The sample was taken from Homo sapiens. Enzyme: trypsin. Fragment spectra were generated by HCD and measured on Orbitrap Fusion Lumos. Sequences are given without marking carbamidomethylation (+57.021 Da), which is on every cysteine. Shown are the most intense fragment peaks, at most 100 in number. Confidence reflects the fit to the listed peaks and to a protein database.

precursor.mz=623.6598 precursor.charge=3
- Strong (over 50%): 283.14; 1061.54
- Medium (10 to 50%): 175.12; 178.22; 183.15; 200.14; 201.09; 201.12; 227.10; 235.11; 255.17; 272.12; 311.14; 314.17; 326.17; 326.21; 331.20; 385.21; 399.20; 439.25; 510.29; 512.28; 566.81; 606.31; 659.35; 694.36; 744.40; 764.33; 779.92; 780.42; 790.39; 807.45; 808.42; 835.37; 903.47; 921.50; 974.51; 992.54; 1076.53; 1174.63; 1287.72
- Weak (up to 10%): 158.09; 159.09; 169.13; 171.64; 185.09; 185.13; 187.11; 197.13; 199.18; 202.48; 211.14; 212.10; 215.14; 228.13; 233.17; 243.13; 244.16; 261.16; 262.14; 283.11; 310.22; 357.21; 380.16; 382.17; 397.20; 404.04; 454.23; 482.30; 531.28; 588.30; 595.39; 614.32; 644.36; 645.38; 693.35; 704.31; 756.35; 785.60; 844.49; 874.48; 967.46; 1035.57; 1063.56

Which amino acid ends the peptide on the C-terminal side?
K, that is, lysine.

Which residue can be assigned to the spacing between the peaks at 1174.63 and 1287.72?
Gap 113.09: leucine or isoleucine (L/I), residue mass 113.08.

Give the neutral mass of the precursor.
It comes to 1867.958 Da, via (m/z − 1.00728) × 3.

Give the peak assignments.
185.13 = AL internal, 201.09 = AE internal, 201.12 = IS internal, 215.14 = EI-CO internal, 233.17 = FL-CO internal, 235.11 = YA internal, 243.13 = EI internal, 261.16 = FL internal, 262.14 = y2, 272.12 = AAE internal, 283.14 = a2, 311.14 = b2, 314.17 = AEI internal, 382.17 = b3, 385.21 = AAEI internal, 399.20 = y3, 512.28 = y4, 531.28 = y9²⁺, 644.36 = y11²⁺, 659.35 = y5, 744.40 = y13²⁺, 779.92 = y14²⁺, 780.42 = a7, 790.39 = y6, 808.42 = b7, 903.47 = y7, 974.51 = y8, 1061.54 = y9, 1174.63 = y10, 1287.72 = y11

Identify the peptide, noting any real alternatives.
FYAAEIISALMFLHDK (99%)

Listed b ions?
b2, b3 and b7.

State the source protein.
Protein kinase C eta type (PRKCH, P24723), residues 458 to 473.

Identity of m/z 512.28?
m/z 512.28 is y4: the last 4 residues (LHDK), charge 1+.